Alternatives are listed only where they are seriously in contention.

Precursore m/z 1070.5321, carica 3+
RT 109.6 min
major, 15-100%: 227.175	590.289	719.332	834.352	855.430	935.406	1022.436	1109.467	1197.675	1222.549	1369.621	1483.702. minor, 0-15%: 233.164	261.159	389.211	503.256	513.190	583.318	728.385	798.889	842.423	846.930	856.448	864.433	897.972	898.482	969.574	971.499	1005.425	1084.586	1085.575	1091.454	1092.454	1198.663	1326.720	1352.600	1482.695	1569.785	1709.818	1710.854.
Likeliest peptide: IIEDTGVKIDIEQDGTIFISSTDESNNQK
How sure: 99%
Alternatives: none
Formula: C136H221N35O54
Monoisotopic mass: 3208.5623 Da
Intensity explained: 85%
Backbone bonds with an ion: 18 of 28
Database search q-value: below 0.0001
Source protein: Polyribonucleotide nucleotidyltransferase (pnp, A0ABM5LWP3)
Precursor neutral mass: 3208.574 Da
Stretches of unproven order: E3-V7, K8-I9, Q13-D14, G15-T16, N27-K29
Labelled peaks: y3 +NQK at 389.211 | y4 +N at 503.256 | y5 +S at 590.289 | y6 +E at 719.332 | y7 +D at 834.352 | y8 +T at 935.406 | y9 +S at 1022.436 | y10 +S at 1109.467 | y11 +I at 1222.549 | y12 +F at 1369.621 | y13 +I at 1482.695 | b2 +II at 227.175 | b7 at 728.385 | b9 +KI at 969.574 | b10 +D at 1084.586 | b11 +I at 1197.675 | b12 +E at 1326.720 | b14 +QD at 1569.785 | b16^2 +GT at 864.433 | y9-17 at 1005.425 | y10-18 at 1091.454 | y10-17 at 1092.454 | y12-17 at 1352.600 | y27-17^2 at 1483.702 | b16-17 at 1710.854 | b16-18^2 at 855.430 | b20-18^2 at 1085.575 | IF-28 internal at 233.164 | IF internal at 261.159

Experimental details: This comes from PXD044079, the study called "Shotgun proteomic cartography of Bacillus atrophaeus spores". Source organism: Bacillus atrophaeus ATCC 9372. Enzyme used for proteolysis: trypsin. Data were collected on Q Exactive HF.